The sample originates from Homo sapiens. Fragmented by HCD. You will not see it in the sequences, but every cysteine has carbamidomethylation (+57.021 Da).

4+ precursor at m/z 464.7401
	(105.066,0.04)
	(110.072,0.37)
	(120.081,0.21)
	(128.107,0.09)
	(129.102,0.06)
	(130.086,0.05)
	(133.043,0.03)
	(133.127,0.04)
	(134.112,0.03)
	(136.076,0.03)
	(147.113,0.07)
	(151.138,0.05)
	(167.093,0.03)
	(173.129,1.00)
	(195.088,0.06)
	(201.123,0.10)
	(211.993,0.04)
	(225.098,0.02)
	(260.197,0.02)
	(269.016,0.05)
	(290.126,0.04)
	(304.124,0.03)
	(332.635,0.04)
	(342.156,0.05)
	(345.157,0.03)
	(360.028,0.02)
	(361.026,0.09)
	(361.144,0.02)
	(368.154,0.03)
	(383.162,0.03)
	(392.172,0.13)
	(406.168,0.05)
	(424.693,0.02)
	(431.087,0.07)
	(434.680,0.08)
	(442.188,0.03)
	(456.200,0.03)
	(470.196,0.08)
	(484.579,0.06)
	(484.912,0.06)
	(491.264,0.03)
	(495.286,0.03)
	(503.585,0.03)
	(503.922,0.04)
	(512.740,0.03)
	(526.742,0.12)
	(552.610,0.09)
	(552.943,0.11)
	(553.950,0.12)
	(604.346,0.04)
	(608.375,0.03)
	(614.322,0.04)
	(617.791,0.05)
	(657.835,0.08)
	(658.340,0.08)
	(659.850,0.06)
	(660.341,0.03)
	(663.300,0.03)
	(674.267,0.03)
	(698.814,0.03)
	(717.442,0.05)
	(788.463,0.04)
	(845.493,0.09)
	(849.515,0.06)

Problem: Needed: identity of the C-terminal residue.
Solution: Lysine [K].

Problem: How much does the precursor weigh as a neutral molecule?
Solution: Computed: 1854.931 Da. Method: (m/z − 1.00728) × 4.

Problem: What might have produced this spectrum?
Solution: SIFGHSMGGHGALICALK
ID confidence: very high, 99%
Next best: none

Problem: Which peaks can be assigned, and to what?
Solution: 147.113 is y1; 260.197 is y2; 491.264 is y4; 604.346 is y5; 788.463 is y7; 845.493 is y8; 614.322 is y12^2; 657.835 is y13^2; 484.579 is y14^3; 503.585 is y15^3; 552.610 is y16^3; 201.123 is b2; 129.102 is y1-H2O; 130.086 is y1-NH3; 617.791 is b13-H2O^2; 173.129 is a2; 167.093 is internal GH-CO; 195.088 is internal GH; 225.098 is internal HS; 342.156 is internal FGH; 345.157 is internal ICA; 110.072 is imm(H); 120.081 is imm(F); 133.043 is imm(C(cam)); 484.912 is y14^3 M+1; 503.922 is y15^3 M+1; 552.943 is y16^3 M+1; 658.340 is y13^2 M+1